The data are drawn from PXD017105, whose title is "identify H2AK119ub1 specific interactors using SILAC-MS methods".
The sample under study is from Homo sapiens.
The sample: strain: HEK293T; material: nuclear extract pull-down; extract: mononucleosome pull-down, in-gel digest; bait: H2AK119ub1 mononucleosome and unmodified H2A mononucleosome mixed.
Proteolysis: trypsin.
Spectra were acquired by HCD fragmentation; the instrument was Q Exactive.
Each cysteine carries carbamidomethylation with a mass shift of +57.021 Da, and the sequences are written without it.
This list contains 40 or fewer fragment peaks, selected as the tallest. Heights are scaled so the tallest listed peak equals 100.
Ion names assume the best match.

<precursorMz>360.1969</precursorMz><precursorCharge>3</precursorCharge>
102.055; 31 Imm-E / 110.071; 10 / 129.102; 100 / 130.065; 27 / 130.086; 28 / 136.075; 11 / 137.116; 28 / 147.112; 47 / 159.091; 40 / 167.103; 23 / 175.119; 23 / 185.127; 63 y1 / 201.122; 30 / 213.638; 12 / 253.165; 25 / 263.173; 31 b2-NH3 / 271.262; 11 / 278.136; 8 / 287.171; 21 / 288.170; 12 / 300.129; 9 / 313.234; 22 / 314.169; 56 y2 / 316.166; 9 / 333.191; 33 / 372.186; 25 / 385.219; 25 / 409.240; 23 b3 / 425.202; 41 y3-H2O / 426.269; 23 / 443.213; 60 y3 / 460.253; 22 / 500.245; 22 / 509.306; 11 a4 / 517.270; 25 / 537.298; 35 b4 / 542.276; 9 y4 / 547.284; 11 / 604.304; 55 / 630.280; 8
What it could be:
#1 LR(+10.01)EQVEER(+10.01) (prob. 99%)
Chemical formula: C31[13C]12H75N7[15N]8O16; Theoretical neutral mass: 1077.5682 Da; Precursor mass error: +0.7 ppm; Backbone bonds with an ion: 5 of 7; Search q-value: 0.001; Organism: Homo sapiens; Precursor neutral mass: 1077.569 Da